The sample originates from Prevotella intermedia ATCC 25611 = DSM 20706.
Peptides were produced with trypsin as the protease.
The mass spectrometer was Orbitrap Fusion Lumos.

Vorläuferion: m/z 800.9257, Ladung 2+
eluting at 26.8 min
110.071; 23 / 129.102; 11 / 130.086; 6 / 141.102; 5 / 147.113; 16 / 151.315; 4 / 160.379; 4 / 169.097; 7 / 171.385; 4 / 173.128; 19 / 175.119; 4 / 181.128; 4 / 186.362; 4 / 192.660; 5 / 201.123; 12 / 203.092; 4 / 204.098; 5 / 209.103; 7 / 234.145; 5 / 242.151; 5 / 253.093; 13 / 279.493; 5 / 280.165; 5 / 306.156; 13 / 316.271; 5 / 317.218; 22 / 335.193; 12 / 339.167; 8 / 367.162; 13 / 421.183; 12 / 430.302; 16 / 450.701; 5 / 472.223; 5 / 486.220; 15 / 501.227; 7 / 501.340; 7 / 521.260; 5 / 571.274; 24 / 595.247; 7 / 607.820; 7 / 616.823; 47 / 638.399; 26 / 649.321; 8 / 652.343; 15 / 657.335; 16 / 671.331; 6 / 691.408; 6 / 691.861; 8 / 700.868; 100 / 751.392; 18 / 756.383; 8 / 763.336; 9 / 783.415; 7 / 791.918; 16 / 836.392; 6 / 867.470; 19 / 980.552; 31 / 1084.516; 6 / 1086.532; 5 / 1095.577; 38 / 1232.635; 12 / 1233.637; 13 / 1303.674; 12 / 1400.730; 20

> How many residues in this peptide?
15 residues.

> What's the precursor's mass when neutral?
1599.837 Da, from (m/z − 1.00728) × 2.

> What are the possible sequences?
VTPAHDINDHALGLK - 99%

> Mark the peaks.
147.113 [y1 +K] | 317.218 [y3 +GL] | 430.302 [y4 +L] | 501.340 [y5 +A] | 638.399 [y6 +H] | 867.470 [y8 +ND] | 980.552 [y9 +I] | 1095.577 [y10 +D] | 1232.635 [y11 +H] | 616.823 [y11^2+] | 1303.674 [y12 +A] | 652.343 [y12^2+] | 1400.730 [y13 +P] | 700.868 [y13^2+] | 751.392 [y14^2+ +T] | 201.123 [b2 +VT] | 671.331 [b13^2+] | 129.102 [y1-18] | 130.086 [y1-17] | 607.820 [y11-18^2+] | 691.861 [y13-18^2+] | 280.165 [b3-18] | 173.128 [a2] | 791.918 [p-18^2+] | 141.102 [internal-PA-28] | 169.097 [internal-PA] | 209.103 [internal-AH] | 242.151 [internal-ALG] | 253.093 [internal-HD] | 306.156 [internal-PAH] | 421.183 [internal-PAHD] | 110.071 [immonium H] | 1233.637 [y11 isotope]

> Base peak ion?
That's y13^2+ at m/z 700.868, in other words the last 13 residues (PAHDINDHALGLK), charge 2+.

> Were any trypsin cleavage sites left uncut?
No site was missed.

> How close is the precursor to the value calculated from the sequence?
With a calculated m/z of 800.9257, the error comes to 0.0 ppm.